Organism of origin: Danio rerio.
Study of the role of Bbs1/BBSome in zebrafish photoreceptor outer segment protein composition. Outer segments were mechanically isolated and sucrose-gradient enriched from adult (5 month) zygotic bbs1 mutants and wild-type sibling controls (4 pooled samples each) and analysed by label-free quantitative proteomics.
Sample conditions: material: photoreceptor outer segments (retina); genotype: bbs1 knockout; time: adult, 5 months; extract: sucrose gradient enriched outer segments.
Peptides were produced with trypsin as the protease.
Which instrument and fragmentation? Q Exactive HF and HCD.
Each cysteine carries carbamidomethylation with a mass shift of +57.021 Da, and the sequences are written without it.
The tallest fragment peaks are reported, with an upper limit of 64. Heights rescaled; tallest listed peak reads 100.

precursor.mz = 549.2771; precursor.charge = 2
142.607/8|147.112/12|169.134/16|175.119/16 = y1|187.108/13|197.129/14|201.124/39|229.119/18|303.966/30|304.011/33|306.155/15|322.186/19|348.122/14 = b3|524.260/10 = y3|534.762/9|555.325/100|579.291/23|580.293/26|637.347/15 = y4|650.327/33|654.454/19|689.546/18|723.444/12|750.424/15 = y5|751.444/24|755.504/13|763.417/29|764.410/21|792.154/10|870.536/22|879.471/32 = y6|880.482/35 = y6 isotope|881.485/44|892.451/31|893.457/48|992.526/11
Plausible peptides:
#1 AM[Oxidation]ELLYWR: probable, 90%
PTMs: oxidation on M2 | Chemical formula: C51H76N12O13S | Mass error: +1.9 ppm | Intensity explained: 16% | Cleavages seen: 5 of 7 | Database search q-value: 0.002 | Source protein: Reticulon (rtn1b, F1R540) | Residues: 580-587 | Species: Danio rerio | Neutral mass: 1096.540 Da | Residues whose order the peaks leave open: A1-M2, Y6-W7